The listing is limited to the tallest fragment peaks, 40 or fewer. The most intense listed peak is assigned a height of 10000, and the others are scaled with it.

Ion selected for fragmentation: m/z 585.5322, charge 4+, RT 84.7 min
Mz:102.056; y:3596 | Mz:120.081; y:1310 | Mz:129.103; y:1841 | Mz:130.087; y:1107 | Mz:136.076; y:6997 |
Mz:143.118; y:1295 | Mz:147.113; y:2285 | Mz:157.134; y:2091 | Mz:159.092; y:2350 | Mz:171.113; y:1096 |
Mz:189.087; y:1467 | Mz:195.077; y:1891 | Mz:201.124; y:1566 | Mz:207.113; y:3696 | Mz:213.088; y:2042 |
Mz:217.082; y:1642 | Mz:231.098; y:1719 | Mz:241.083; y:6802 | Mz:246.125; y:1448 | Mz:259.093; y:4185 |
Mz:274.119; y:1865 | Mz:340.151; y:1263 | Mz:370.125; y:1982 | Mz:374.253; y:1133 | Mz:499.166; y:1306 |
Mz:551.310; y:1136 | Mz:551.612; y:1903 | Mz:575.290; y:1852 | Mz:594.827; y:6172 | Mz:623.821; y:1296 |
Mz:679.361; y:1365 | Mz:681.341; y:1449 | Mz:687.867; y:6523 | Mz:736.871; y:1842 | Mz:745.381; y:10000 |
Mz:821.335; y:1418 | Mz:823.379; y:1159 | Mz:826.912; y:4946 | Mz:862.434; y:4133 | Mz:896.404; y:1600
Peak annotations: y1 147.11 | y3 374.25 | y9 2+ 551.31 | y10 2+ 594.83 | y11 2+ 687.87 | y12 2+ 745.38 | y13 2+ 826.91 | y13 3+ 551.61 | y14 2+ 862.43 | y14 3+ 575.29 | b2 259.09 | y1-H2O 129.10 | y1-NH3 130.09 | y12-NH3 2+ 736.87 | b2-H2O 241.08 | b3-H2O 370.13 | b4-H2O 499.17 | a1 102.06 | a2 231.10 | internal-VA-CO 143.12 | internal-VA 171.11 | internal-SE-CO 189.09 | internal-SE 217.08 | internal-WS-CO 246.13 | internal-WS 274.12 | immonium Y 136.08 | immonium W 159.09
Proposed peptide: EEEEVAYDWSERNTNIARK
Posterior probability: 99%
Cleavages seen: 9 of 18 | Source protein: Dystonin (DST, Q03001)

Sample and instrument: Sample source (organism): Homo sapiens. The sample: method: Q Exactive, LC-MS/MS. Proteolysis was carried out with trypsin. Note that fragmentation was by HCD.